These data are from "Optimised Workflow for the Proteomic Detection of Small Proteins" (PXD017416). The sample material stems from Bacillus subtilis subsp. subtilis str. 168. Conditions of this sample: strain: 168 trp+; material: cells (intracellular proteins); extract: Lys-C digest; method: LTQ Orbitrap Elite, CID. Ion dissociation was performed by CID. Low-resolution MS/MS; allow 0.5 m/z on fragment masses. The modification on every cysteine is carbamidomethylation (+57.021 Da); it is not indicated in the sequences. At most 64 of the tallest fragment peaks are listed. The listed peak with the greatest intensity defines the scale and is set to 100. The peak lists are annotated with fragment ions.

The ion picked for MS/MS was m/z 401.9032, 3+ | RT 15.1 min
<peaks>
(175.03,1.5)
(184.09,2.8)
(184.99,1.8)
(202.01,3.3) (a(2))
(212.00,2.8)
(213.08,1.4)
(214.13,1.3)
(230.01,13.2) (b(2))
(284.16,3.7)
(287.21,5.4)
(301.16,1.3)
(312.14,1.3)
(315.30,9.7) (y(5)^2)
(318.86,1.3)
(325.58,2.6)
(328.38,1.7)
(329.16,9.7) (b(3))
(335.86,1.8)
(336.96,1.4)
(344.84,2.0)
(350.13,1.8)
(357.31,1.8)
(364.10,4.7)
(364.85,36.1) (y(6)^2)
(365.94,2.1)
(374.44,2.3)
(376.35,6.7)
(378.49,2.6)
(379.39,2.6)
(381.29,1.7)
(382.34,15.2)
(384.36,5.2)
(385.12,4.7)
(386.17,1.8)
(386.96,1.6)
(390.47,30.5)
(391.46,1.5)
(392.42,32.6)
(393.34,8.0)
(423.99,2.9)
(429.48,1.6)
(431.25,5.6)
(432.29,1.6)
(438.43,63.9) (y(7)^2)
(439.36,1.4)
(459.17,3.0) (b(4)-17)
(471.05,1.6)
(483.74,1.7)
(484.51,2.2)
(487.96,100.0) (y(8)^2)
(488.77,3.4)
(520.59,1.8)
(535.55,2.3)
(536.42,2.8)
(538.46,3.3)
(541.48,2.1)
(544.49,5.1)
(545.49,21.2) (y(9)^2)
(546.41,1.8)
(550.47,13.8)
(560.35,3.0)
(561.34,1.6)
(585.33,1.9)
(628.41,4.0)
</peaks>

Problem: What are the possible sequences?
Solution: NDVFVGRIRK (prob. 0.99)

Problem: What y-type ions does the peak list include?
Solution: y5, y6, y7, y8 and y9.